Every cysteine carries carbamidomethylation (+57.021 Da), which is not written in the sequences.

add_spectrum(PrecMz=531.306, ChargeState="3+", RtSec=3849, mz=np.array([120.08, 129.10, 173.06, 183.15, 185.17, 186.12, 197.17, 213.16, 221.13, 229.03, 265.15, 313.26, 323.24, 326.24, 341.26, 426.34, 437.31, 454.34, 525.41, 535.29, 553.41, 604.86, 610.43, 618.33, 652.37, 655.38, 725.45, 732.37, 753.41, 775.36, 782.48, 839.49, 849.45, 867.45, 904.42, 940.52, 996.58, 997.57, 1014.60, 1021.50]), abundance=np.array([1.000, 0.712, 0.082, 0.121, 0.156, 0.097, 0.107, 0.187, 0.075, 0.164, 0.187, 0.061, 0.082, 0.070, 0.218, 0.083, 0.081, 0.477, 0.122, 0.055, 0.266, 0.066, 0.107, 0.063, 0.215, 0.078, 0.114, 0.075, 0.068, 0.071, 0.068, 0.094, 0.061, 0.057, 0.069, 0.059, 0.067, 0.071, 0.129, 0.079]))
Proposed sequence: KLVLVGDGGTGKTTFV (99%)
Formula: C72H122N18O22 | Bond coverage: 10 of 15 | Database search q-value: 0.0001 | Taxon: Homo sapiens | Order not fixed by the main ion series: K1-V3, K12-T14, F15-V16
Peak assignments: 120.08 -> imm(F), 454.34 -> b4, 553.41 -> b5, 341.26 -> b3, 652.37 -> y6, 265.15 -> y2, 213.16 -> internal-LV, 185.17 -> internal-LV-CO, 525.41 -> a5, 725.45 -> b7, 610.43 -> b6, 186.12 -> internal-GK, 839.49 -> b9, 426.34 -> a4, 323.24 -> b3-H2O, 173.06 -> internal-GD, 437.31 -> b4-NH3, 1021.50 -> y11-H2O, 655.38 -> b14-H2O^2, 997.57 -> b11, 326.24 -> internal-LVL, 753.41 -> y7, 782.48 -> b8, 604.86 -> b13-H2O^2, 313.26 -> a3, 849.45 -> y9-H2O, 867.45 -> y9

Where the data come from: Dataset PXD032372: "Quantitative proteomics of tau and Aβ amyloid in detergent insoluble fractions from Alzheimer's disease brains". Organism(s): Homo sapiens. Experimental condition: material: frontal cortex; clinical group: Alzheimer's disease. The protein sample was treated with Lys-N for digestion. Tandem mass spectra were obtained on Orbitrap Eclipse by means of HCD fragmentation.